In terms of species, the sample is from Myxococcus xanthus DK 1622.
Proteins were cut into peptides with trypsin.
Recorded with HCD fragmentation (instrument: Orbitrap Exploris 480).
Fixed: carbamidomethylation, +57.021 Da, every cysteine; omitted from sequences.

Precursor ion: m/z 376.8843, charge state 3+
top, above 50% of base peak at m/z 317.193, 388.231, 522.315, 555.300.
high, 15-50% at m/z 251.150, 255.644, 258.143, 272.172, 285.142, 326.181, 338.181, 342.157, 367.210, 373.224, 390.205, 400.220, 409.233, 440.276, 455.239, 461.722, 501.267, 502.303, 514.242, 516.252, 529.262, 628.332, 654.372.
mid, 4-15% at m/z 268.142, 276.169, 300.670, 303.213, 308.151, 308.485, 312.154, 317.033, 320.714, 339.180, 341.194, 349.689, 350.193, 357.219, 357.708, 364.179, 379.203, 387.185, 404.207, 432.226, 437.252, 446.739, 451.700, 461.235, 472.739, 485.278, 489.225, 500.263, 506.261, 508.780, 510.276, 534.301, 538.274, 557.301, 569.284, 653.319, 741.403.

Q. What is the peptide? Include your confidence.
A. VEKGDVLAAAR 95%

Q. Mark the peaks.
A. y3 317.193; y4 388.231; b5 529.262; b6 628.332; a5 501.267

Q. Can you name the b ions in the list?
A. b5 and b6.

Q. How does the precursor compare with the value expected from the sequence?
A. The mass error is +1.1 ppm, as the calculated m/z is 376.8839.